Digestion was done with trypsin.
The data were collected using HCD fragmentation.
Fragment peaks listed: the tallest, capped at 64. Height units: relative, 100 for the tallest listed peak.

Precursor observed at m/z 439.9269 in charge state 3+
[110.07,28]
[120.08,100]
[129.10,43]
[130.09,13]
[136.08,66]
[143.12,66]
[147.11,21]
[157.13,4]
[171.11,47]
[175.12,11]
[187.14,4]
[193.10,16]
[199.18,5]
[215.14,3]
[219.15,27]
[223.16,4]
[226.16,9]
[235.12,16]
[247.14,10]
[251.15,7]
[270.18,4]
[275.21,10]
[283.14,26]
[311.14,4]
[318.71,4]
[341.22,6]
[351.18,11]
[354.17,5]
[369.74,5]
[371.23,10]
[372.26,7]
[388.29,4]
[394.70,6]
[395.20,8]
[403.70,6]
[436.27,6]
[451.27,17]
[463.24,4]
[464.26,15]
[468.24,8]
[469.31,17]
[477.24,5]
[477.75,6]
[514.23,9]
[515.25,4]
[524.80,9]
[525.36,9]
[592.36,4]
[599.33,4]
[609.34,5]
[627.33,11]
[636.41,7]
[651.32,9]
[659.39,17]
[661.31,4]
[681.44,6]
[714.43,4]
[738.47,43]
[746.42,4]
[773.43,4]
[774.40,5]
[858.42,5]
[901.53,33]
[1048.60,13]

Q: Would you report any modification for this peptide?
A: No modification to report.

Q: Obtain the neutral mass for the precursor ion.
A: Take the m/z, subtract 1.00728, multiply what remains by 3, and you get 1316.759 Da.

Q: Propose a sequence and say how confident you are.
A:
1. VAVFYGGVHIKK [very high, 99%]

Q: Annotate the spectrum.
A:
110.07  immonium H
120.08  immonium F
129.10  y1-H2O
130.09  y1-NH3
136.08  immonium Y
143.12  a2
147.11  y1
171.11  b2
219.15  int(VF-CO)
223.16  int(HI-CO)
247.14  int(VF)
251.15  int(HI)
270.18  b3
275.21  y2
283.14  int(FY-CO)
311.14  int(FY)
341.22  y6++
351.18  int(GGVH)
369.74  y7++
388.29  y3
451.27  y8++
524.80  y9++
659.39  prec++
681.44  y6
738.47  y7
901.53  y8
1048.60  y9

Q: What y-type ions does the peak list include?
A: y1, y2, y3, y6, y7, y8 and y9.

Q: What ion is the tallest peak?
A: m/z: 120.08 | Ion: immonium F | Description: the immonium ion of phenylalanine

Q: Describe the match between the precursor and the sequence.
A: Calc. m/z 439.9274, error -1.2 ppm.